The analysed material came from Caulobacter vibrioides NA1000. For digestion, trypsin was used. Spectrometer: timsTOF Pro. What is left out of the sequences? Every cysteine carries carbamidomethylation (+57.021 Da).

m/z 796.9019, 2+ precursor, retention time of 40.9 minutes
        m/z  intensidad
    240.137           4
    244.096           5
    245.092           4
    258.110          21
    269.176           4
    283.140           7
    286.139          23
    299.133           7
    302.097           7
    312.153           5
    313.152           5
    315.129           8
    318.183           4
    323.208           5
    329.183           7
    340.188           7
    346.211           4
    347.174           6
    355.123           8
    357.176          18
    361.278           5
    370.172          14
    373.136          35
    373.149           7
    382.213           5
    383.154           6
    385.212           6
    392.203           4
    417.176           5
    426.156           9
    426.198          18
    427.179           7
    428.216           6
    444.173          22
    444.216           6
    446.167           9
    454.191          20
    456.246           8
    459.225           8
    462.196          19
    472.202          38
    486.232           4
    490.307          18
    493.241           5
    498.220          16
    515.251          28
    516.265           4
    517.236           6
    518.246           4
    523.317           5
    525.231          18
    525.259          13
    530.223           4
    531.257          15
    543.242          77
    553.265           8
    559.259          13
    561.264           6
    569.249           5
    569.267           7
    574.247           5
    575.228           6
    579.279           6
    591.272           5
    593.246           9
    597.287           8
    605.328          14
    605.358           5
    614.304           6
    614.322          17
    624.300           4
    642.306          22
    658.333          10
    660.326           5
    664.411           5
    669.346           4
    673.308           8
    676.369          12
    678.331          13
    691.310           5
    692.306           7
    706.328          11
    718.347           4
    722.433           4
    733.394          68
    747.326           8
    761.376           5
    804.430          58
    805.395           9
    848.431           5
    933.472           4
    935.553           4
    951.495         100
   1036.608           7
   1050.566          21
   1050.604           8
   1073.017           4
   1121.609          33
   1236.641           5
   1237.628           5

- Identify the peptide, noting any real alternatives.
  - VADADAVFAGADMIVK 0.99

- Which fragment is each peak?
  - 490.307: y4+
- 605.328: y5+
- 676.369: y6+
- 733.394: y7+
- 804.430: y8+
- 951.495: y9+
- 1050.566: y10+
- 1121.609: y11+
- 1236.641: y12+
- 286.139: b3+
- 357.176: b4+
- 472.202: b5+
- 543.242: b6+
- 642.306: b7+
- 933.472: y9-H2O+
- 454.191: b5-H2O+
- 525.231: b6-H2O+
- 624.300: b7-H2O+
- 329.183: a4+
- 258.110: internal-ADA
- 302.097: internal-DAD
- 315.129: internal-AGAD
- 318.183: internal-AVF
- 347.174: internal-FAGA
- 373.136: internal-ADAD
- 459.225: internal-DMIV

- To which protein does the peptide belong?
  Alanine dehydrogenase (CCNA_03689, A0A0H3CC84), residues 58 to 73.

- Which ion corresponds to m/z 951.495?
  Identity of m/z 951.495: y9+ - the last 9 residues (FAGADMIVK), charge 1+.